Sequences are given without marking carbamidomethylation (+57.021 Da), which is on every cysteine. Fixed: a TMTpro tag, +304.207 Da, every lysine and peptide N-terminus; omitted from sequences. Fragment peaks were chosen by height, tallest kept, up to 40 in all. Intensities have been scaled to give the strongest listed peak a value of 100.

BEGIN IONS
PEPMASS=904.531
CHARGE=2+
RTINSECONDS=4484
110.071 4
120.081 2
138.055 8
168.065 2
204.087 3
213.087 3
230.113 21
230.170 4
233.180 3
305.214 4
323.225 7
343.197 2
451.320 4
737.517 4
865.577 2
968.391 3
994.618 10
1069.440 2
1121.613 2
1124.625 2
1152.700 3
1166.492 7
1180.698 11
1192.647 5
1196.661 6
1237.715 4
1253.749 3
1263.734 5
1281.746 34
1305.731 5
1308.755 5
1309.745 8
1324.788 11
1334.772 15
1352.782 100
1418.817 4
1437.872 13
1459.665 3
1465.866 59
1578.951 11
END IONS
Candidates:
  KQEWTAIIPN, 99%
Elemental formula: C71[13C]14H136N16[15N]4O22 | Theoretical neutral mass: 1807.0489 Da | Specificity: one end was not made by the enzyme
Peak labels:
m/z 1352.782: b6
m/z 1465.866: b7
m/z 1281.746: b5
m/z 230.113: y2
m/z 1334.772: b6-H2O
m/z 1437.872: a7
m/z 1578.951: b8
m/z 1180.698: b4
m/z 1324.788: a6
m/z 994.618: b3
m/z 1263.734: b5-H2O
m/z 305.214: whole tag
m/z 737.517: b1
m/z 1253.749: a5
m/z 1152.700: a4
m/z 213.087: y2-NH3
m/z 343.197: y3
m/z 865.577: b2

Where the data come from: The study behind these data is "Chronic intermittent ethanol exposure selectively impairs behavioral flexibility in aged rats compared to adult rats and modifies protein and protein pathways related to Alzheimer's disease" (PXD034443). The sample comes from Rattus norvegicus. Recorded for this sample: material: hippocampus; time: aged (70 weeks old at start); tmt mix: ethanol gavage and water gavage rats; fraction: 11. The peptides come from proteins digested with trypsin. Note that the instrument was Q Exactive HF.